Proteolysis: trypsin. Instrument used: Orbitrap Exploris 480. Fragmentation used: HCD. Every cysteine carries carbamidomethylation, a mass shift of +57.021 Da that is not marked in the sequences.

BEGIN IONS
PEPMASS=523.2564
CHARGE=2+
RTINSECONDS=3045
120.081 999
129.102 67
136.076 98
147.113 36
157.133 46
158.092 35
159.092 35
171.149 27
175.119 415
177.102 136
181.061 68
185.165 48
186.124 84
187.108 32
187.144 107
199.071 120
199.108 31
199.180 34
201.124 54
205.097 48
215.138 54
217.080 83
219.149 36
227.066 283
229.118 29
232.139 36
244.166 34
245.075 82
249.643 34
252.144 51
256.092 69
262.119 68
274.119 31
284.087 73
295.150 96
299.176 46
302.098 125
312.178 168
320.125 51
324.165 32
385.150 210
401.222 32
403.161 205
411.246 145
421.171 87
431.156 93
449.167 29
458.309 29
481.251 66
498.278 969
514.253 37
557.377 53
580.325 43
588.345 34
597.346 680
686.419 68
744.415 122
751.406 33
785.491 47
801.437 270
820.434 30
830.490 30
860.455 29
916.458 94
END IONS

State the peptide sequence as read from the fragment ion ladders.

Neutral precursor mass: 1044.498 Da, from m/z 523.2564 at charge 2+.

y ladder, read from the C-terminal end, beginning with water plus a proton (19.018):
y1 175.119: +156.101 = R
y2 312.178: +137.059 = H
y3 411.246: +99.068 = V
y4 498.278: +87.032 = S
y5 597.346: +99.068 = V
y6 744.415: +147.069 = F
y7 801.437: +57.022 = G
y8 916.458: +115.021 = D
Gap from the last y ion to MH+: 129.05 = E

We read the b series from the N-terminus, starting from a proton (1.007):
b2 245.075: +244.068 = a gap, perhaps D + E
b3 302.098: +57.023 = G
b4 449.167: +147.069 = F

Spectrum assigned to EDGFVSVHR (calc. 1044.499 Da).

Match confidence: 0.99
Ion assignments:
120.081	Imm-F
498.278	y4
597.346	y5
175.119	y1
227.066	b2-H2O
801.437	y7
312.178	y2
411.246	y3
177.102	int(GF-CO)
302.098	b3
744.415	y6
295.150	y2-NH3
916.458	y8
431.156	b4-H2O
421.171	a4
217.080	a2
245.075	b2
284.087	b3-H2O
481.251	y4-NH3
320.125	int(DGF)
205.097	int(GF)
299.176	y5²⁺
580.325	y5-NH3
514.253	precursor-H2O²⁺
158.092	y1-NH3
249.643	y4²⁺
187.108	int(VS)
324.165	int(SVH)
401.222	y7²⁺
449.167	b4